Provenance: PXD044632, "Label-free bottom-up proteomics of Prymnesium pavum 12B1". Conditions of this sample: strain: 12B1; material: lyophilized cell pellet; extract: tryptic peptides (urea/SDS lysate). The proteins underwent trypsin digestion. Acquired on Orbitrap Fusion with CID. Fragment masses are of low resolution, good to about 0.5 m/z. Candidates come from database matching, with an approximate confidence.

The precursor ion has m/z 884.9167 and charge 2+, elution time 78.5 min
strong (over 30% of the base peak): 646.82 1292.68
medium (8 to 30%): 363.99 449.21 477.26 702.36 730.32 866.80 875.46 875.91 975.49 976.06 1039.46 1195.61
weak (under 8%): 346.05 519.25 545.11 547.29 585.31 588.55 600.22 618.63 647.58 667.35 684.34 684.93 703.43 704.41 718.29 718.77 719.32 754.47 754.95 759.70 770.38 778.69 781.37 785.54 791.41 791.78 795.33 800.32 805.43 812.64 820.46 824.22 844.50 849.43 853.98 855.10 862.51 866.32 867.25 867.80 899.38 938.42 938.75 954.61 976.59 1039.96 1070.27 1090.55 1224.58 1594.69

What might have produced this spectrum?
FSEIPGVTC[+57.0215]TTC[+57.0215]QIR
Probability: 99%

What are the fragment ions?
m/z 346.05: b3-H2O
m/z 363.99: b3
m/z 449.21: a4
m/z 477.26: b4
m/z 646.82: y11(2+)
m/z 702.36: a7
m/z 730.32: b7
m/z 875.91: parent-H2O(2+)
m/z 938.42: y7
m/z 1039.46: y8
m/z 1195.61: y10
m/z 1292.68: y11
m/z 1594.69: b14

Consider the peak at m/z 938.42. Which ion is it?
That peak, m/z 938.42, is y7: the last 7 residues (CTTCQIR), charge 1+.

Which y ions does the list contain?
y7, y8, y10 and y11.

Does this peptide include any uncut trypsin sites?
Count: 0.

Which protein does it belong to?
Alpha-galactosidase (AB1Y20_018507, A0AB34JQ36), residues 395 to 409.